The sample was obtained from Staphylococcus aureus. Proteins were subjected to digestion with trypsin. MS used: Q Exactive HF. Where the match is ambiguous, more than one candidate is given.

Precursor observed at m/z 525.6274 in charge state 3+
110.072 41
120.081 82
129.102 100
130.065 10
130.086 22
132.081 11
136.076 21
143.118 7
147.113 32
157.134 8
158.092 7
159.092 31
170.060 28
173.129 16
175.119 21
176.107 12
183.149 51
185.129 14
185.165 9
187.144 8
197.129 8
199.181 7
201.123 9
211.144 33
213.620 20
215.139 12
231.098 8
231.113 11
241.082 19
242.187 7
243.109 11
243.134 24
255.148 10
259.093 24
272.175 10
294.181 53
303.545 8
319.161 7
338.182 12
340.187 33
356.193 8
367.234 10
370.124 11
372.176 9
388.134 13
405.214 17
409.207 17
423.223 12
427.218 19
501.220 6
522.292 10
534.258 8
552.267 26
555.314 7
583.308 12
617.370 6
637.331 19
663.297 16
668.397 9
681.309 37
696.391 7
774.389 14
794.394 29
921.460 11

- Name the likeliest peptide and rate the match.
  {"IKPIESIIEEEFK": "confident"}

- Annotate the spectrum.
  120.081 → Imm-F
129.102 → y1-H2O
130.086 → y1-NH3
147.113 → y1
242.187 → b2
294.181 → y2
340.187 → PIE internal
370.124 → EEE-H2O internal
372.176 → IEE internal
388.134 → EEE internal
405.214 → y3-H2O
423.223 → y3
427.218 → PIES internal
501.220 → IEEE internal
534.258 → y4-H2O
552.267 → y4
663.297 → y5-H2O
668.397 → b6
681.309 → y5
794.394 → y6

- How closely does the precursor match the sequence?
  Error 0.0 ppm vs. calculated m/z 525.6274.

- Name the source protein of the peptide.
  DNA polymerase III PolC-type (polC, P0C1P9), residues 225 to 237 (other genes whose proteins hold it: 4).

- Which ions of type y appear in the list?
  y1, y2, y3, y4, y5 and y6.

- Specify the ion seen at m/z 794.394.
  The m/z 794.394 peak is y6, meaning the last 6 residues (IEEEFK), charge 1+.